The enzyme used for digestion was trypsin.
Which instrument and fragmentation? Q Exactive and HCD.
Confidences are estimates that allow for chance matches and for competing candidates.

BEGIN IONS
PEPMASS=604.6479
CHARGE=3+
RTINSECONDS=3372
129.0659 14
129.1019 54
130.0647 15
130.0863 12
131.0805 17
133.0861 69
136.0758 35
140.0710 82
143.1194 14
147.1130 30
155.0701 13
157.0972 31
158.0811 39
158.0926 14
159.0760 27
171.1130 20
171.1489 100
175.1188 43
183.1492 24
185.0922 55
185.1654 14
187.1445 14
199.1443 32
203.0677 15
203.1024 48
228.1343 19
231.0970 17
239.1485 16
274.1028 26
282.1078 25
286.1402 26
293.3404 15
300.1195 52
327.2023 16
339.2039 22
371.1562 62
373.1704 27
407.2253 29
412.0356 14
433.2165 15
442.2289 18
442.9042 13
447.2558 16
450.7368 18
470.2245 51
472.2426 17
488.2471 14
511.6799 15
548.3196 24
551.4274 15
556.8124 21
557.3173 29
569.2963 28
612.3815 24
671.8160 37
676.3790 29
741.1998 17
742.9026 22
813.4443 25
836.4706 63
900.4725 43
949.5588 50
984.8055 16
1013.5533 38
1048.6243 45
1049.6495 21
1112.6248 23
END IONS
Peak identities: {"y1": 175.1188, "y4": 548.3196, "y5": 676.3790, "y6": 813.4443, "y6++": 407.2253, "y7": 900.4725, "y7++": 450.7368, "y8": 1013.5533, "y9": 1112.6248, "y9++": 556.8124, "y13++": 742.9026, "b2": 231.0970, "y1-NH3": 158.0926, "y5-CH4SO": 612.3815, "y7-CH4SO": 836.4706, "y7-NH3++": 442.2289, "y8-CH4SO": 949.5588, "y9-CH4SO": 1048.6243, "a2": 203.1024, "SDA internal": 274.1028, "PSD-H2O internal": 282.1078, "TPS internal": 286.1402, "PSD internal": 300.1195, "PSDA internal": 371.1562, "SDAV internal": 373.1704, "PSDAV internal": 470.2245, "PSDAVV internal": 569.2963, "y9++ isotope": 557.3173}
Sequences that fit:
* ETPSDAVVISHQLM[+15.9949]LR (0.99)
Formula: C77H130N22O26S | Intensity explained: 47% | Backbone bonds with an ion: 9 of 15 | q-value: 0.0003 | Measured neutral mass: 1810.922 Da | Order not shown by the fragments: E1-T2, S4-V7, L13-L15